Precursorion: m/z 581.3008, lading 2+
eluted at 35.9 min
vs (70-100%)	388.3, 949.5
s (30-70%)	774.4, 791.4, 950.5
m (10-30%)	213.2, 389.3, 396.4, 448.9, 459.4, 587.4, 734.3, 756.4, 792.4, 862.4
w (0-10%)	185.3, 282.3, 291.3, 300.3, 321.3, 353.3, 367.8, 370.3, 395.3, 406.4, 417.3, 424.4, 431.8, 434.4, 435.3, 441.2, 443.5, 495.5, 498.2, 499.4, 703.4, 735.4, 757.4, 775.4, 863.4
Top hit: VLSAGM[+15.9949]QAPSGK (99%)
Modified residues: oxidation on M6
Molecular formula: C48H84N14O17S
Theoretical neutral mass: 1160.5860 Da
Backbone bonds with an ion: 8 of 11
Taxon: Bdellovibrio bacteriovorus
What each peak is: y(3) at 291.3 | y(4) at 388.3 | y(5) at 459.4 | y(6) at 587.4 | y(7) at 734.3 | y(7)²⁺ at 367.8 | y(8) at 791.4 | y(8)²⁺ at 396.4 | y(9) at 862.4 | y(9)²⁺ at 431.8 | y(10) at 949.5 | b(2) at 213.2 | b(3) at 300.3 | b(7) at 703.4 | b(8) at 774.4 | y(4)-H2O at 370.3 | b(3)-H2O at 282.3 | b(4)-H2O at 353.3 | b(8)-H2O at 756.4 | a(2) at 185.3 | y(4) M+1 at 389.3 | y(7) M+1 at 735.4 | b(8) M+1 at 775.4 | y(8) M+1 at 792.4 | y(9) M+1 at 863.4 | y(10) M+1 at 950.5

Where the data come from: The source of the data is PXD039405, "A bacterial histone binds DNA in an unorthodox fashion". Recorded for this sample: organism: Bdellovibrio bacteriovorus; material: cells; extract: sucrose gradient top fraction (soluble cytosolic proteins); method: LTQ Orbitrap Velos, CID, 120 min stepped gradient. The protease here was trypsin. Fragmented by CID. Fragments were measured at unit resolution, so match them within 0.5 m/z.